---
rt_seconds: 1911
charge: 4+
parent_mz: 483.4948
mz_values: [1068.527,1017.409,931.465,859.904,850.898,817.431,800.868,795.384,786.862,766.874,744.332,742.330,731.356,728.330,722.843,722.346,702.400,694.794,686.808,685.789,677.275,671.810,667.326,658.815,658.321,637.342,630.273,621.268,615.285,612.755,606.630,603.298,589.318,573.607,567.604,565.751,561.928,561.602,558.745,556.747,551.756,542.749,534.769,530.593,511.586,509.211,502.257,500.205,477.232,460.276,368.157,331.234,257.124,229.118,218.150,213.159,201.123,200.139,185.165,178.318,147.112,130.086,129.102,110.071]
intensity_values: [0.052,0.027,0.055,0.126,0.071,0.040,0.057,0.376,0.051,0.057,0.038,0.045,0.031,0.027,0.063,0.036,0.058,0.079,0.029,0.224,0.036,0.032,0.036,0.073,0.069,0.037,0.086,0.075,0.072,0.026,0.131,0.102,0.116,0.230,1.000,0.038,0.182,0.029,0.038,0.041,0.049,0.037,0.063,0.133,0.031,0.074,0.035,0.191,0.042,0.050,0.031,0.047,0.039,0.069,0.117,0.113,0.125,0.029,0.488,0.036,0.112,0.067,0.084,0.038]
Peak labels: y1 = 147.112, y2 = 218.150, y3 = 331.234, y4 = 460.276, y5 = 589.318, y6 = 702.400, y7 = 817.431, y8 = 931.465, y9 = 1068.527, y9 2+ = 534.769, y10 2+ = 603.298, y11 2+ = 667.326, y12 2+ = 731.356, y13 2+ = 766.874, y13 3+ = 511.586, y14 2+ = 795.384, y14 3+ = 530.593, y15 2+ = 859.904, y15 3+ = 573.607, y16 3+ = 606.630, b2 = 213.159, b11 2+ = 615.285, b14 2+ = 800.868, y1-H2O = 129.102, y1-NH3 = 130.086, y2-H2O = 200.139, y2-NH3 = 201.123, y11-H2O 2+ = 658.321, y11-NH3 2+ = 658.815, y12-H2O 2+ = 722.346, y12-NH3 2+ = 722.843, y15-H2O 2+ = 850.898, a2 = 185.165, internal-VE = 229.118, internal-QQ = 257.124, immonium H = 110.071
Candidates:
#1 LVEGAQQHHNDIEEIAK [confident, 99%]
Precursor mass error: -2.3 ppm
Intensity explained: 57%
Bond coverage: 16 of 16
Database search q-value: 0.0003
Observed mass: 1929.950 Da
Order not fixed by the main ion series: none

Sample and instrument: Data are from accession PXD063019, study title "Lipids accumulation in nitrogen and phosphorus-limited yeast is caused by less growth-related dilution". Species listed for the study: Yarrowia lipolytica and Rhodotorula toruloides. The sample: strain: IFO0880; material: cells; method: label-free data-dependent acquisition, Orbitrap Fusion Lumos. Proteins were cut into peptides with trypsin. The experiment used HCD for fragmentation.